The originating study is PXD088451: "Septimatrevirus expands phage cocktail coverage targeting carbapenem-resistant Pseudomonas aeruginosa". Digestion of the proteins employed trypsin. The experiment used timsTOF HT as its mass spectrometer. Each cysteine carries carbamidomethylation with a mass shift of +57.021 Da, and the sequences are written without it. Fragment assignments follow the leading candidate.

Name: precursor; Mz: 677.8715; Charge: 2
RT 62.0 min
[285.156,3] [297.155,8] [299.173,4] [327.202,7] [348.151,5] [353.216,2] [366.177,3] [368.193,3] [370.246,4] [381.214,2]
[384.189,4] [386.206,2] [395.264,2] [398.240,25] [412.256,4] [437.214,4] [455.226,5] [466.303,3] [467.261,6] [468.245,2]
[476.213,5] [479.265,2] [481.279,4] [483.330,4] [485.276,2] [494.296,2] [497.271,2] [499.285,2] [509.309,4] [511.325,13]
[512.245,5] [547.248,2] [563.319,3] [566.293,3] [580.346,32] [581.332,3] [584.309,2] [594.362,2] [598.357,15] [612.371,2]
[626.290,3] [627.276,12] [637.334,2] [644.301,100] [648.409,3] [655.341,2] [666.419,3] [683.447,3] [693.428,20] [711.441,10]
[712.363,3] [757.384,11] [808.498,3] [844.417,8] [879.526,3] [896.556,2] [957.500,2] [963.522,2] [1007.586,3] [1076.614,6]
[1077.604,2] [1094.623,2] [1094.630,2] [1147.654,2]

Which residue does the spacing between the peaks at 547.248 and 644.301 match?
The peaks are 97.053 apart, matching proline (P) with residue mass 97.053.

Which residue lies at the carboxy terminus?
Asparagine, i.e. N.

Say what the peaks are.
348.15 y4
476.21 y5 +Q
547.25 y6 +A
644.30 y7 +P
757.38 y8 +L
844.42 y9 +S
957.50 y10 +I
327.20 b3 +IVN
398.24 b4 +A
511.33 b5 +I
598.36 b6 +S
711.44 b7 +L
808.50 b8 +P
879.53 b9 +A
1007.59 b10 +Q
1094.62 b11 +S
626.29 y7-H2O
627.28 y7-NH3
381.21 b4-NH3
494.30 b5-NH3
580.35 b6-H2O
581.33 b6-NH3
693.43 b7-H2O
1076.61 b11-H2O
1077.60 b11-NH3
1147.65 b12-H2O
370.25 a4
483.33 a5
683.45 a7
285.16 int(VNA)
297.16 int(PAQ)
299.17 int(NAI)
384.19 int(PAQS)
386.21 int(NAIS)
455.23 int(PAQSA)
512.25 int(PAQSAG)

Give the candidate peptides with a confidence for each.
#1 IVNAISLPAQSAGN	secure, 99%